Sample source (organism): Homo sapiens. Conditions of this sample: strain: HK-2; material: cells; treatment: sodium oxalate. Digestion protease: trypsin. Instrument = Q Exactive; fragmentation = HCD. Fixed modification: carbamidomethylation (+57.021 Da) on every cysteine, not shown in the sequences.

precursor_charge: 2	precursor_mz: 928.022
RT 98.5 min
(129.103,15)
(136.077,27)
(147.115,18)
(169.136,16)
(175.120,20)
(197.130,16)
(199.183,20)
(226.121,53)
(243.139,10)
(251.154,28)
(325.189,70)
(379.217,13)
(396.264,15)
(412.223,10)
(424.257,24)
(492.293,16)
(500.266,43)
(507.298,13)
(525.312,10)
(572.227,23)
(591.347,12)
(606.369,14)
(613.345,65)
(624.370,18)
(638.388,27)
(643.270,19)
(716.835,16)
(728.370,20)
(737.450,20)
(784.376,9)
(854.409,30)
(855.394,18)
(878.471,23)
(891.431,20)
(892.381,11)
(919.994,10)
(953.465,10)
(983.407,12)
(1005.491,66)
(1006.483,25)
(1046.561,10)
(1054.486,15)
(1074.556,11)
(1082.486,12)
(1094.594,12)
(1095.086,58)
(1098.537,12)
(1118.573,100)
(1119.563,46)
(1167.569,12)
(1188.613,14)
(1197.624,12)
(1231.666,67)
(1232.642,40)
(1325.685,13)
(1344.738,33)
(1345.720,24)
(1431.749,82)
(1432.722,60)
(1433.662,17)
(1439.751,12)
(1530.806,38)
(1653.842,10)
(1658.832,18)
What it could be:
1. VPQVSLIINYDLPNNR | 99%
Elemental formula: C83H135N23O25; Matched intensity: 54%; Bonds covered: 13 of 15; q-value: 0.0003; Protein match: Eukaryotic initiation factor 4A-III (EIF4A3, P38919); Taxon: Homo sapiens; Neutral mass: 1854.029 Da; Peptide ends: one end was not made by the enzyme; Residues the ladder does not order: P13-N15
Annotated peaks:
y(9) 1118.57
y(12) 1431.75
b(3) 325.19
y(10) 1231.67
y(8) 1005.49
y(5) 613.35
int(PQ) 226.12
y(4) 500.27
y(13) 1530.81
y(11) 1344.74
immonium Y 136.08
int(PQVSLI) 638.39
b(4) 424.26
y(15)^2 878.47
b(7) 737.45
y(1) 175.12
y(7) 891.43
y(6) 728.37
b(6) 624.37
b(2) 197.13
a(2) 169.14
a(4) 396.26
b(6)-18 606.37
int(PQVS) 412.22